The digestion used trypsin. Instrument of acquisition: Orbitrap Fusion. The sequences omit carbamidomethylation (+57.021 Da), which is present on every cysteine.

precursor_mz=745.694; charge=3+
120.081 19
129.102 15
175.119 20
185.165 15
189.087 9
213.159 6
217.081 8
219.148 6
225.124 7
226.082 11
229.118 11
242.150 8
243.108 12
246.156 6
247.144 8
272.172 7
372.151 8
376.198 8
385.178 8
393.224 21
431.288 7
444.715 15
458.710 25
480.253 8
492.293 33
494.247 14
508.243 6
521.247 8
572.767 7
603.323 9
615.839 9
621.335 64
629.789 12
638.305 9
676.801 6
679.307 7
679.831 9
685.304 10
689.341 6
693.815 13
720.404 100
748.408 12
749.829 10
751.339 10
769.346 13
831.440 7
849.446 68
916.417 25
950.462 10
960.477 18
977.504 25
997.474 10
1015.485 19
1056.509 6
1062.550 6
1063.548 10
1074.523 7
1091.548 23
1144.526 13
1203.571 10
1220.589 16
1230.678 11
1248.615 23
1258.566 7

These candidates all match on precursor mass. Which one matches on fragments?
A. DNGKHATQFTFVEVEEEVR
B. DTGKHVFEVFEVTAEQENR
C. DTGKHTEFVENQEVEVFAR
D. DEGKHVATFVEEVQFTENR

C. Count of matched b and y ions: 1 for A, 2 for B, 22 for C and 1 for D.

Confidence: 0.99
Ion assignments: {"175.119": "y_1", "246.156": "y_2", "393.224": "y_3", "492.293": "y_4", "621.335": "y_5", "720.404": "y_6", "849.446": "y_7", "977.504": "y_8", "1091.548": "y_9", "1220.589": "y_10", "217.081": "b_2", "769.346": "b_7", "385.178": "b_7(2+)", "916.417": "b_8", "458.710": "b_8(2+)", "1015.485": "b_9", "508.243": "b_9(2+)", "1144.526": "b_10", "572.767": "b_10(2+)", "1258.566": "b_11", "629.789": "b_11(2+)", "693.815": "b_12(2+)", "376.198": "y_3-17", "603.323": "y_5-18", "831.440": "y_7-18", "960.477": "y_8-17", "480.253": "y_8-18(2+)", "1074.523": "y_9-17", "1203.571": "y_10-17", "521.247": "b_5-18", "751.339": "b_7-18", "997.474": "b_9-18", "685.304": "b_12-17(2+)", "749.829": "b_13-17(2+)", "189.087": "a_2", "219.148": "internal-FV-28", "229.118": "internal-VE", "243.108": "internal-NQ", "247.144": "internal-FV", "372.151": "internal-ENQ", "120.081": "imm(F)"}